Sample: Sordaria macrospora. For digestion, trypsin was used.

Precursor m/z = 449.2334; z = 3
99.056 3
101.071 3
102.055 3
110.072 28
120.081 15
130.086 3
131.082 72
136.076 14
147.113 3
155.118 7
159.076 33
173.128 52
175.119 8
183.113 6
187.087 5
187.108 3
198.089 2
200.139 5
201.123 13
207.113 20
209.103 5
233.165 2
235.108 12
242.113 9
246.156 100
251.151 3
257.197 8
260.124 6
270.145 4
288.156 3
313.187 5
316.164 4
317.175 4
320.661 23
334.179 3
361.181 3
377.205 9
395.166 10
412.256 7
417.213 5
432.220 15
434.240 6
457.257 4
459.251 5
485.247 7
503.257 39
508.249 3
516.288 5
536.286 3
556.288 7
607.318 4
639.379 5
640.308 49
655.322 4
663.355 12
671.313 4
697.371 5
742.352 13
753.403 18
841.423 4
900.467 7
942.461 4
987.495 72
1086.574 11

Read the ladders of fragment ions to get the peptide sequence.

The precursor, m/z 449.2334 with charge state 3+, has neutral mass 1344.678 Da.

The y ladder begins at 19.018 (water plus a proton) and is read from the C-terminus:
y1 175.119: +156.101 = R
y2 246.156: +71.037 = A
y3 361.181: +115.025 = D
y4 432.220: +71.039 = A
y5 503.257: +71.037 = A
y6 640.308: +137.051 = H
y7 753.403: +113.095 = L/I
y8 900.467: +147.064 = F
y9 987.495: +87.028 = S
y10 1086.574: +99.079 = V
The gap from the last y ion to the whole peptide (MH+) is 259.11, which corresponds to possibly C(+57.02) + V, or M + Q

The b series goes from the N-terminus, and its starting value is a proton (1.007):
b2 159.076: +158.069 = possibly A + S, or G + T
b3 260.124: +101.048 = T

Sequence with mass gaps: {158.069}TVSFLHAADAR. L = Leu or Ile.

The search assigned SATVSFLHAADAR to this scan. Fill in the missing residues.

The gap of 158.069 is SA, calculated 158.069.
The peptide's calculated mass is 1344.679 Da.

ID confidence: 99%
Fragment matches:
mz,ion
175.12,y1
246.16,y2
361.18,y3
432.22,y4
503.26,y5
640.31,y6
320.66,y6++
753.40,y7
377.21,y7++
900.47,y8
987.50,y9
1086.57,y10
159.08,b2
260.12,b3
485.25,y5-H2O
242.11,b3-H2O
131.08,a2
173.13,int TV-CO
183.11,int TV-H2O
187.11,int VS
201.12,int TV
207.11,int SF-CO
209.10,int HA
235.11,int SF
251.15,int LH
270.15,int TVS-H2O
288.16,int TVS
316.16,int VSF-H2O
334.18,int VSF
395.17,int HAAD
110.07,immonium H
120.08,immonium F